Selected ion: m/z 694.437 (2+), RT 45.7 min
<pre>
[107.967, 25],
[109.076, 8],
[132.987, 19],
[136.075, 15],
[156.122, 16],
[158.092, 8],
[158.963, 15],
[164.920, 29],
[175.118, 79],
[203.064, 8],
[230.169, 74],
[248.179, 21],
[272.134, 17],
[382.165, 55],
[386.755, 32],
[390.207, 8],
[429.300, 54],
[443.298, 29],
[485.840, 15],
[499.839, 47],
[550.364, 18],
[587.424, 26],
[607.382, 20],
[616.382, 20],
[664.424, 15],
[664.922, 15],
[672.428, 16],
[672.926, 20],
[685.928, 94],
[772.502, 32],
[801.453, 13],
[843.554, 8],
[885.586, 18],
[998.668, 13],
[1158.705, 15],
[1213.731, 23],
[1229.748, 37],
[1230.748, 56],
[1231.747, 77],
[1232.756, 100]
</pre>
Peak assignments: [(158.092, "y(1)-NH3+"), (175.118, "y(1)+"), (230.169, "cleaved tag"), (272.134, "y(2)-NH3+"), (390.207, "y(3)+"), (443.298, "b(4)++"), (499.839, "b(5)++"), (550.364, "b(6)++"), (587.424, "b(1)+"), (607.382, "b(7)++"), (685.928, "precursor-NH3++"), (772.502, "b(3)+"), (801.453, "y(7)+"), (885.586, "b(4)+"), (998.668, "b(5)+")]
Best match: [TMT6plex]-K[TMT6plex]ANILTNR
Confidence in the match: near certain, 98%
Other candidates: none
Calculated monoisotopic mass: 1386.8713 Da
Intensity explained: 41%
Bond coverage: 6 of 7
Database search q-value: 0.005
Protein: Mid1-interacting protein 1 (Mid1ip1, Q9CQ20)
Location: 163-170
Precursor neutral mass: 1386.859 Da

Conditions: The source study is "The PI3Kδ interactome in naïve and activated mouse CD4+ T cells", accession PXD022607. This sample is of Mus musculus origin. The sample: material: CD4+ T cell blasts; extract: streptavidin affinity purification; mixed: p110δ-AviTag vs control pull-down, unstimulated vs TCR-stimulated. Digestion: trypsin. The instrument in this experiment was Q Exactive Plus; ions were fragmented by HCD.